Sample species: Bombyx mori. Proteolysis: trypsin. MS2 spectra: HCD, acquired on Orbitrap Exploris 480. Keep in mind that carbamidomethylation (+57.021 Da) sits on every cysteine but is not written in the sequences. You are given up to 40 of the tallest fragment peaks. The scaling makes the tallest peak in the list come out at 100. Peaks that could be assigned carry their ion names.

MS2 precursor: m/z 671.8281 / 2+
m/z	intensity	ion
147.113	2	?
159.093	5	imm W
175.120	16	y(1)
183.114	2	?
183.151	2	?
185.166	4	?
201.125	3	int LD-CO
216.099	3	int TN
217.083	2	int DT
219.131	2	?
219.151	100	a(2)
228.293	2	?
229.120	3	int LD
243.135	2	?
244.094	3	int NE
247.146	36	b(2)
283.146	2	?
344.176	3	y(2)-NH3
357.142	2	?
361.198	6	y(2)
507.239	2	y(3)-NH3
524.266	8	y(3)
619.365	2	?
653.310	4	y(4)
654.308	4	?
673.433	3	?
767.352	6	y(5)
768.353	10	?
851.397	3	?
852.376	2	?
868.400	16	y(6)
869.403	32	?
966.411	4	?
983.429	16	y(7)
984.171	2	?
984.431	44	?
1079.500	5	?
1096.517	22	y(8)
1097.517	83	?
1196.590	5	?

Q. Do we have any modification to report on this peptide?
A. Nope.

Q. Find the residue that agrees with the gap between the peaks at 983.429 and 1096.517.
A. Here the gap is 113.088, a match for leucine or isoleucine (L/I) with its residue mass of 113.084.

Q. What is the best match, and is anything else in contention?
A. {"FVLDTNEYWR": 0.99}

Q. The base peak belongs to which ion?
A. m/z 219.151 is due to a(2), that is, the first 2 residues (FV), charge 1+, minus CO.

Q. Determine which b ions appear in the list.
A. b2.

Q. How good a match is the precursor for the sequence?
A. By calculation the m/z is 671.8250, which means an error of +4.7 ppm.